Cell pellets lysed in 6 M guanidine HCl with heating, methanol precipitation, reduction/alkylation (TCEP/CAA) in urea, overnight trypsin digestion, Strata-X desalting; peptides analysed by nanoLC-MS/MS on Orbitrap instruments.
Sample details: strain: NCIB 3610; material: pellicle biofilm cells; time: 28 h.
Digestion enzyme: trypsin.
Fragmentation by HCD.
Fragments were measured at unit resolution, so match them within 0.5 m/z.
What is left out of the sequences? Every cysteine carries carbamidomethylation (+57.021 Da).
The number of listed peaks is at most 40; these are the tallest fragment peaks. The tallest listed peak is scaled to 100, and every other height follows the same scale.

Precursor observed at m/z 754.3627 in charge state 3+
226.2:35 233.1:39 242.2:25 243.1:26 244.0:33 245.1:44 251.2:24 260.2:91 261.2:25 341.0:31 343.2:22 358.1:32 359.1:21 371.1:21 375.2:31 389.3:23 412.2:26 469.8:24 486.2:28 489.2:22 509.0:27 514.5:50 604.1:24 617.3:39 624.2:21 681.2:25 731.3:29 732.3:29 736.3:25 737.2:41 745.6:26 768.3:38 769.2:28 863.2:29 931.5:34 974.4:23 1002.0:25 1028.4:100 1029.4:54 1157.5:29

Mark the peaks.
260.2 [y2], 389.3 [y3], 681.2 [y5], 768.3 [y6], 931.5 [y7], 1028.4 [y8], 1157.5 [y9], 375.2 [b3], 412.2 [b10 3+], 371.1 [y3-H2O], 358.1 [b3-NH3], 486.2 [b4-H2O], 731.3 [b6-NH3], 974.4 [b8-NH3], 242.2 [y2-H2O or b2-H2O], 243.1 [b2-NH3 or y2-NH3], 617.3 [b5 or b10 2+], 863.2 [b7 or b14-H2O 2+], 1029.4 [y8 isotope]

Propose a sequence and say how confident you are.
{"MKDELMDKLEPYSYEELK": "99%"}